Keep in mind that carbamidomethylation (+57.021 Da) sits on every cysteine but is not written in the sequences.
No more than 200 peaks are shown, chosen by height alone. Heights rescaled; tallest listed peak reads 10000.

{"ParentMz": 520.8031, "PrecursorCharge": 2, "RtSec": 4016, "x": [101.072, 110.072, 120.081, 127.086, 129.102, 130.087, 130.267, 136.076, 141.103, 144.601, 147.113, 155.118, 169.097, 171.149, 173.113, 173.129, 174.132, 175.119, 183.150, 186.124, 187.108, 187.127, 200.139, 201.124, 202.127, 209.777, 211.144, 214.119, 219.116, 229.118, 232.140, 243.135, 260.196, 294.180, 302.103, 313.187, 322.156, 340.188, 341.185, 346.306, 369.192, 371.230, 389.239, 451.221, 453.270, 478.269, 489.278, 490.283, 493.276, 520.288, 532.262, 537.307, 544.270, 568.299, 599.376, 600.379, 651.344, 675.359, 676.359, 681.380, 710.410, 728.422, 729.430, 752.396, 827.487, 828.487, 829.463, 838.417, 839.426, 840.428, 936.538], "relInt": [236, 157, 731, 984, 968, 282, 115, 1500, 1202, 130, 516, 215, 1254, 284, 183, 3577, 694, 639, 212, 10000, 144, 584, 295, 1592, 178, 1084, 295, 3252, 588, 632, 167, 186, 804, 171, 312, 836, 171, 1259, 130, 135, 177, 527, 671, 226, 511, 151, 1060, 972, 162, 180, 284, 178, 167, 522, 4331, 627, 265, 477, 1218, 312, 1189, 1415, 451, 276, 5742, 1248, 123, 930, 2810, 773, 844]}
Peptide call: NVVEPIELK, probability 0.99
Mods: none
Elemental formula: C47H81N11O15
Bonds covered: 6 of 8
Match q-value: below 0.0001
Order taken from the database: N1-V2, P5-I6
Identified fragments:
  129.102 y1-H2O
  130.087 y1-NH3
  147.113 y1
  183.150 internal PI-CO
  186.124 a2
  187.127 a2 M+1
  201.124 internal VE-CO
  202.127 internal VE-CO M+1
  211.144 internal PI
  214.119 b2
  229.118 internal VE
  243.135 internal IE
  260.196 y2
  313.187 b3
  340.188 internal EPI
  371.230 y3-H2O
  389.239 y3
  453.270 internal PIEL
  599.376 y5
  600.379 y5 M+1
  710.410 y6-H2O
  728.422 y6
  729.430 y6 M+1
  827.487 y7
  828.487 y7 M+1

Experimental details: Proteins were subjected to digestion with trypsin. Instrument: Q Exactive HF; fragmentation: HCD.